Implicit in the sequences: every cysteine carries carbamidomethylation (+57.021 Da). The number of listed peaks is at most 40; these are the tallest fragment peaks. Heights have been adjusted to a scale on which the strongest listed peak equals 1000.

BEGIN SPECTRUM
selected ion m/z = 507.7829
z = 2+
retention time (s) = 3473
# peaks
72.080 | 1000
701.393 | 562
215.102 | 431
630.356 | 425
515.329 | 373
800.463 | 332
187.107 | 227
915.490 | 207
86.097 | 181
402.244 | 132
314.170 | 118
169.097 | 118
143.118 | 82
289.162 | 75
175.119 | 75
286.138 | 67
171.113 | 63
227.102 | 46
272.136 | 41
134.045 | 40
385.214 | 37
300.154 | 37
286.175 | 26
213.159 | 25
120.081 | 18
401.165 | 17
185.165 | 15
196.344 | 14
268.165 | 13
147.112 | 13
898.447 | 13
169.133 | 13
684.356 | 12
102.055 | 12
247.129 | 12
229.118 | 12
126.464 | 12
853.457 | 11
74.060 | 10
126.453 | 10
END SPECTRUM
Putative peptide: VDVADLLNR
How sure: firm, 99%
Molecular formula: C43H75N13O15 | Monoisotopic mass: 1013.5506 Da | Error: +0.7 ppm | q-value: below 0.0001 | From protein: Chitin synthase A (SMACR_01799, A0A8S9A0I3) | Taxon: Sordaria macrospora | Observed mass: 1013.551 Da | Order not shown by the fragments: none
Annotated peaks: {"y1+": 175.119, "y2+": 289.162, "y3+": 402.244, "y4+": 515.329, "y5+": 630.356, "y6+": 701.393, "y7+": 800.463, "y8+": 915.490, "b2+": 215.102, "b3+": 314.170, "y2-NH3+": 272.136, "a2+": 187.107, "a3+": 286.175, "int(VA-CO)": 143.118, "int(VA)": 171.113, "int(DL)": 229.118, "int(DVA)": 286.138, "int(ADL)": 300.154, "int(DVAD)": 401.165, "V immonium": 72.080, "L/I immonium": 86.097}

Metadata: This sample is of Sordaria macrospora origin. The sample: strain: R19027 (wild type); genotype: wild type; genome: PRJNA391581; material: mycelium; time: 7 days; medium: BMM liquid medium; method: trypsin digestion, pH 8. The proteins underwent trypsin digestion.